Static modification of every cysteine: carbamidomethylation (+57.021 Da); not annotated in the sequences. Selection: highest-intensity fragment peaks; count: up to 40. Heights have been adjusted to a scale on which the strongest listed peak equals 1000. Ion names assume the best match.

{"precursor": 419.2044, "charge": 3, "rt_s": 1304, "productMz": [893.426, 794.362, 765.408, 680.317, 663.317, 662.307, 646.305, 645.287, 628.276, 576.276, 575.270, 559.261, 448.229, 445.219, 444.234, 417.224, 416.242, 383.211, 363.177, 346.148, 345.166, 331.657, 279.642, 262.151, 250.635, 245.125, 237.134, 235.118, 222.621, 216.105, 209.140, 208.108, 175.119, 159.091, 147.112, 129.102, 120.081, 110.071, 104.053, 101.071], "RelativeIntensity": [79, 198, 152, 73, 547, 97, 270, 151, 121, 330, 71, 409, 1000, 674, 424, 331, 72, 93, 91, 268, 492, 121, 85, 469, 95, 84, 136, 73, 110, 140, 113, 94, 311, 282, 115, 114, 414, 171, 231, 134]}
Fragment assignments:
175.119  y1 +R
262.151  y2 +S
448.229  y3 +W
663.317  y5 +SQ
794.362  y6 +M
893.426  y7 +V
363.177  b3 +QPH
680.317  b6 +VMS
245.125  y2-NH3
216.105  y3-NH3++
559.261  y4-NH3
279.642  y4-H2O++
208.108  b2-H2O
345.166  b3-H2O
346.148  b3-NH3
444.234  b4-H2O
445.219  b4-NH3
222.621  b4-H2O++
575.270  b5-H2O
662.307  b6-H2O
331.657  b6-H2O++
101.071  a1
209.140  int(HV-CO)
235.118  int(PH)
237.134  int(HV)
104.053  Imm-M
110.071  Imm-H
159.091  Imm-W
Peptide: QPHVMSQWSR
How sure: 0.99
Calculated monoisotopic mass: 1254.5928 Da; Precursor error: -1.1 ppm; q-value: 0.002

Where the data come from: Recorded for this sample: run type: standard; material: synthetic tryptic peptide pool. The peptide ions were fragmented by HCD; the mass spectrometer was Orbitrap Fusion ETD. The sample consists of synthetic peptides.